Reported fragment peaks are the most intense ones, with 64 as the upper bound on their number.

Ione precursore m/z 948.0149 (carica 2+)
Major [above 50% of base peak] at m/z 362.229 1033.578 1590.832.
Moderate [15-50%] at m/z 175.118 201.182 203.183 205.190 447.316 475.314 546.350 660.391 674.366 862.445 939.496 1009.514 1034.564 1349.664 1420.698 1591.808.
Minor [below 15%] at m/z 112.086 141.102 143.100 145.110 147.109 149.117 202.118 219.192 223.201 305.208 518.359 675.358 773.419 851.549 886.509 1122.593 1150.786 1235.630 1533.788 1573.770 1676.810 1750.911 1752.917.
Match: (+304.21)-GLANSDFLVGNQLSR (almost certain, 99%)
Elemental formula: C75[13C]7H135N24[15N]O26
Monoisotopic mass: 1894.0215 Da
Precursor error: -3.3 ppm
Intensity explained: 61%
From protein: glutathione transferase (A1E2D1)
Taxon: Ctenopharyngodon idella
Observed mass: 1894.015 Da
Stretches of unproven order: S5-D6, G10-S14
Peak identities: 362.229 -> b1; 1033.578 -> y9; 475.314 -> b2; 447.316 -> a2; 175.118 -> y1; 862.445 -> b6; 674.366 -> y6; 546.350 -> b3; 1420.698 -> y13; 1349.664 -> y12; 1009.514 -> b7; 660.391 -> b4; 939.496 -> precursor-NH3²⁺; 773.419 -> y7; 1122.593 -> b8; 1235.630 -> y11; 1533.788 -> y14; 886.509 -> y8; 518.359 -> a3; 305.208 -> intact tag; 112.086 -> imm(R-NH3)

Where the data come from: The protease used was trypsin. Instrument: Q Exactive.